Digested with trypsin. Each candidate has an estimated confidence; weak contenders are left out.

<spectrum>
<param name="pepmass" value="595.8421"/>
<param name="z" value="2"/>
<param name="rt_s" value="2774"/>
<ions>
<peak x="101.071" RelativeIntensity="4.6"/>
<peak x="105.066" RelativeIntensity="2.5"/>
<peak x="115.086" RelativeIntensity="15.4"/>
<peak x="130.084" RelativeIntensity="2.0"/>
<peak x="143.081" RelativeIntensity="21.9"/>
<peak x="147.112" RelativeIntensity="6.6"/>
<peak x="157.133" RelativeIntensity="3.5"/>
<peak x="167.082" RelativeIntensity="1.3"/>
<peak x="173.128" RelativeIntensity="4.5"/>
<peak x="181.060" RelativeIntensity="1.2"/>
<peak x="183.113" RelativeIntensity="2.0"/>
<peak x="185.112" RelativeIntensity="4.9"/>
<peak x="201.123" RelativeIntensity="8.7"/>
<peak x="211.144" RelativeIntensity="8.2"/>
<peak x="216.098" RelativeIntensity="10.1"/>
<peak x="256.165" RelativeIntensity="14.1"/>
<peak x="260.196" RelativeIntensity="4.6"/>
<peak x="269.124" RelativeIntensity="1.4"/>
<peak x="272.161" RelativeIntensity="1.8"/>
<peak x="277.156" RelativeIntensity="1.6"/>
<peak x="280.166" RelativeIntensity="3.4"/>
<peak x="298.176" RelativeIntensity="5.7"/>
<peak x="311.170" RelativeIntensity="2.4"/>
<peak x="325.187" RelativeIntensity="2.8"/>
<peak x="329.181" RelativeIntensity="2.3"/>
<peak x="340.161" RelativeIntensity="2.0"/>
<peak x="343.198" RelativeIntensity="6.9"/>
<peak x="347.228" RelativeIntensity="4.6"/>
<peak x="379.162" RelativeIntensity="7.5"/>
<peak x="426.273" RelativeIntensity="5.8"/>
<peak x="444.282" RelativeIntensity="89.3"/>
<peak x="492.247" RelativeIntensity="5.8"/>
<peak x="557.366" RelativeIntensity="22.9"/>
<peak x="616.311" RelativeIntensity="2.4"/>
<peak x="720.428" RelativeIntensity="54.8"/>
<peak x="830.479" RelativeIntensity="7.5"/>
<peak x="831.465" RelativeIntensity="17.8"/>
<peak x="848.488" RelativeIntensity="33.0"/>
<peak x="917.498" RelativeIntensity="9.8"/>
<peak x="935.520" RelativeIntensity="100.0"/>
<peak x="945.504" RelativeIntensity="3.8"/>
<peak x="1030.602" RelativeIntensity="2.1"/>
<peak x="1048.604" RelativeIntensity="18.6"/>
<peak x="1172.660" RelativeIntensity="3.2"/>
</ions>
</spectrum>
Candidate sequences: {"AALSQYLP[Oxidation]ALK": "tentative, 55%"}
Measured neutral mass: 1189.670 Da
Annotated peaks: 147.112: y1 | 260.196: y2 | 444.282: y4 | 557.366: y5 | 720.428: y6 | 848.488: y7 | 935.520: y8 | 1048.604: y9 | 143.081: b2 | 256.165: b3 | 343.198: b4 | 130.084: y1-17 | 426.273: y4-18 | 831.465: y7-17 | 1030.602: y9-18 | 325.187: b4-18 | 616.311: b6-18 | 115.086: a2 | 173.128: internal-LS-28 | 183.113: internal-LS-18 | 201.123: internal-LS | 216.098: internal-SQ | 272.161: internal-ALS | 277.156: internal-YL | 298.176: internal-LP[Oxidation]A | 311.170: internal-LSQ-18 | 329.181: internal-LSQ | 379.162: internal-SQY | 492.247: internal-LSQY | 101.071: Imm-Q